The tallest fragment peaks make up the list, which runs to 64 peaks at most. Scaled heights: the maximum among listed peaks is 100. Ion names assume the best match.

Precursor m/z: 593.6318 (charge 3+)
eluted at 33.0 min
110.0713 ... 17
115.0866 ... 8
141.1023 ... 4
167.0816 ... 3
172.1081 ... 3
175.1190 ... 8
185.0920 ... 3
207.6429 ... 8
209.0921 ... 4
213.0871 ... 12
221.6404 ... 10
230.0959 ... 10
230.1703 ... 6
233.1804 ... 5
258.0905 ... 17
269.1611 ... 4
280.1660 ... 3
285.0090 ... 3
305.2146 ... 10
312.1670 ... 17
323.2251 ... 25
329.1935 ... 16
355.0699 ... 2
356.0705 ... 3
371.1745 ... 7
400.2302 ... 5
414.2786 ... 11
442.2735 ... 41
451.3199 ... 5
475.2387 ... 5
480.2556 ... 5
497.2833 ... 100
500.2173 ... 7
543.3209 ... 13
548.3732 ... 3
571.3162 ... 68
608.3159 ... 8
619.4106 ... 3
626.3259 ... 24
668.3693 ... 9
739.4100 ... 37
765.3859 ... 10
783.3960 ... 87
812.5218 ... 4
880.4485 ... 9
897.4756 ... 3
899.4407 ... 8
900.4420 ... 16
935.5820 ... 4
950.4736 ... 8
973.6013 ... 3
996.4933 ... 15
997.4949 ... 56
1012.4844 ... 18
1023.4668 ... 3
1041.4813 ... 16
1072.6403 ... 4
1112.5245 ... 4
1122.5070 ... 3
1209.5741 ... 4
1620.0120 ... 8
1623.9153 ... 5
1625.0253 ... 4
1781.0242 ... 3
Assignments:
  175.1190 y1
  329.1935 y3
  400.2302 y4
  497.2833 y5
  626.3259 y6
  739.4100 y7
  899.4407 y8
  996.4933 y9
  442.2735 b1
  221.6404 b1^2+
  571.3162 b2
  668.3693 b3
  783.3960 b4
  880.4485 b5
  312.1670 y3-17
  480.2556 y5-17
  608.3159 y6-18
  765.3859 b4-18
  414.2786 a1
  543.3209 a2
  185.0920 internal-PD-28
  213.0871 internal-PD
  230.0959 internal-PC(+57.02)-28
  258.0905 internal-PC(+57.02)
  371.1745 internal-PC(+57.02)L
  500.2173 internal-PC(+57.02)LE
  110.0713 Imm-H
  305.2146 cleaved tag
Putative IDs: {"(+304.21)-HEPDPC(+57.02)LEPAPGR": "99%"}
Mods: a TMTpro tag on the N-terminus and carbamidomethylation on C6 | Chemical formula: C70[13C]7H120N20[15N]2O24S | Calculated mass: 1777.8742 Da | Intensity explained: 69% | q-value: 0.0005

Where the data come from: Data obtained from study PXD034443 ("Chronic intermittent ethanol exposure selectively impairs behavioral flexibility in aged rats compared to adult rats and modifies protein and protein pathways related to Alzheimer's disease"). This sample is of Rattus norvegicus origin. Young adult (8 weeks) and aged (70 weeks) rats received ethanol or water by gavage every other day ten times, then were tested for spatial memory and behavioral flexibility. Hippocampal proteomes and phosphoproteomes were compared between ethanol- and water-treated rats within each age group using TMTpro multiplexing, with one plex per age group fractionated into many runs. Experimental condition: material: hippocampus; time: aged (70 weeks old at start); tmt mix: ethanol gavage and water gavage rats; fraction: 5. Protein digestion was performed with trypsin. Which instrument? Q Exactive HF.